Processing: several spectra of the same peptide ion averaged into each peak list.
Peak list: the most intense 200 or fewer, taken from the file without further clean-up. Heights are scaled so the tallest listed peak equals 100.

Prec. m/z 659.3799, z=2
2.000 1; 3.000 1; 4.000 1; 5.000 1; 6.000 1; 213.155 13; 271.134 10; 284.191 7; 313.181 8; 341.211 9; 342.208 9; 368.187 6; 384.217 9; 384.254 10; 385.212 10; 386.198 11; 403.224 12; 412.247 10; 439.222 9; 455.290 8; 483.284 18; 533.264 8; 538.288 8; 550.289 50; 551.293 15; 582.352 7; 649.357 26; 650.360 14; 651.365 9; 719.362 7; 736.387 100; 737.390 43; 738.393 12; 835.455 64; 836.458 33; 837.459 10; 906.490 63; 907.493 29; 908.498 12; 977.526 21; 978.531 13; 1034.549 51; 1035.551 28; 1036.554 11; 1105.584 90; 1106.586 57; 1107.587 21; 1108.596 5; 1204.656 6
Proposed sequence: LVAGAAVSVFQQK (confidence 99%)
PTMs: none | Elemental formula: C60H100N16O17 | Matched intensity: 95% | Order not fixed by the main ion series: Q11-K13
Peak labels: 403.224 y_3+ | 550.289 y_4+ | 649.357 y_5+ | 736.387 y_6+ | 835.455 y_7+ | 906.490 y_8+ | 977.526 y_9+ | 1034.549 y_10+ | 1105.584 y_11+ | 1204.656 y_12+ | 213.155 b_2+ | 284.191 b_3+ | 341.211 b_4+ | 412.247 b_5+ | 483.284 b_6+ | 582.352 b_7+ | 385.212 y_3-H2O+ | 386.198 y_3-NH3+ | 533.264 y_4-NH3+ | 719.362 y_6-NH3+ | 384.254 a_5+ | 455.290 a_6+ | 271.134 int(AGAA) | 551.293 y_4+ isotope | 650.360 y_5+ isotope | 651.365 y_5+ 2nd isotope | 737.390 y_6+ isotope | 738.393 y_6+ 2nd isotope | 836.458 y_7+ isotope | 837.459 y_7+ 2nd isotope | 907.493 y_8+ isotope | 908.498 y_8+ 2nd isotope | 978.531 y_9+ isotope | 1035.551 y_10+ isotope | 1036.554 y_10+ 2nd isotope | 1106.586 y_11+ isotope | 1107.587 y_11+ 2nd isotope | 1108.596 y_11+ 3rd isotope

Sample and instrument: Species: Zea mays. Fragmented using CID.